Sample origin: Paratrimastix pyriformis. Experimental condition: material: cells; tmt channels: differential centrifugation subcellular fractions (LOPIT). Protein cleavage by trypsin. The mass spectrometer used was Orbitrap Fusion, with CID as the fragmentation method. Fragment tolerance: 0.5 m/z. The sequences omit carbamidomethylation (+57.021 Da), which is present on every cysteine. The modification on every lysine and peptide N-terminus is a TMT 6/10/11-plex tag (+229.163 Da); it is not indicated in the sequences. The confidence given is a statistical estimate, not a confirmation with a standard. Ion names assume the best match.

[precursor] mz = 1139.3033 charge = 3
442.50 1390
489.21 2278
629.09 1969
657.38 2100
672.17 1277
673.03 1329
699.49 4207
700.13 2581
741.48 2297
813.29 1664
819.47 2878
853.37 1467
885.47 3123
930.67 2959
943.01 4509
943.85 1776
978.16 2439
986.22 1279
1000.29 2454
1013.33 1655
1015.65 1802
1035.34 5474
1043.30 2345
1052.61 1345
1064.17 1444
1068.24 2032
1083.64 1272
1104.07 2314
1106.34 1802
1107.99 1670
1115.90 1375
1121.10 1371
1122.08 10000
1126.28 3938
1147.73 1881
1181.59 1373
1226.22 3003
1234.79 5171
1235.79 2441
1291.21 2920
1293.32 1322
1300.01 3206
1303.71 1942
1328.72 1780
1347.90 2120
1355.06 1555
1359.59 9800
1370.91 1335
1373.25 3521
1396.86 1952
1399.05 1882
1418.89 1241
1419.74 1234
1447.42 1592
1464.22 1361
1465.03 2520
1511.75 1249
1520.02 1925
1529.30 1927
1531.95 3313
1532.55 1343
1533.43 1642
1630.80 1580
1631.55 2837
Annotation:
- 489.21: b2
- 657.38: b7++
- 699.49: b4
- 819.47: y7
- 885.47: b11++
- 943.01: b12++
- 1035.34: b14++
- 1043.30: y19-H2O++
- 1126.28: b16-H2O++
- 1147.73: y10
- 1226.22: b18-H2O++
- 1234.79: y11
- 1235.79: y11 isotope
- 1347.90: y12
- 1359.59: y22++
- 1373.25: b20++
- 1418.89: y13
- 1419.74: y13 isotope
- 1465.03: b22++
- 1531.95: y14
Top candidate: MQPIPCKPVLFDIALSSLQFPSLEAR
Confidence: fairly confident, 90%
Modifications: only the fixed ones | Precursor mass error: +2.0 ppm | Matched intensity: 43% | Backbone bonds with an ion: 12 of 25 | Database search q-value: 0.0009 | Protein match: Signal recognition particle subunit SRP68 (PAPYR_11330, A0ABQ8U6U6) | Neutral mass: 3414.888 Da | Stretches of unproven order: M1-Q2, P3-I4, P5-K7, P8-F11, S17-Q19, P21-S22, L23-R26